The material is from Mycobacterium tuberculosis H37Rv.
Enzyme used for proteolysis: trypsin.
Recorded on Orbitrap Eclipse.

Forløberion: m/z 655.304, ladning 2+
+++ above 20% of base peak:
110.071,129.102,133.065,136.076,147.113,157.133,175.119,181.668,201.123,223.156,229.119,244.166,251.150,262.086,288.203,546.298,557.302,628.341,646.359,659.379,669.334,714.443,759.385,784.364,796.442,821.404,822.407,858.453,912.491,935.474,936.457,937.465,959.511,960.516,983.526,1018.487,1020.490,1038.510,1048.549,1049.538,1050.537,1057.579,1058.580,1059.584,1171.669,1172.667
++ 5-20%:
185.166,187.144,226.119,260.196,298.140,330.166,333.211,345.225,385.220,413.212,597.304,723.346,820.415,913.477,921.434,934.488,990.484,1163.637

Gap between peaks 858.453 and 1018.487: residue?
The residue mass of cysteine (C) with carbamidomethylation is 160.031, which matches the gap of 160.034.

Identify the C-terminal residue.
Arginine, R.

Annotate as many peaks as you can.
175.119,y1
345.225,y3
557.302,y5
628.341,y6
759.385,y7
858.453,y8
1018.487,y9
136.076,imm(Y)

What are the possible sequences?
GAYC(cam)VMAPDAVR
Posterior probability: 0.99
Next best: n/a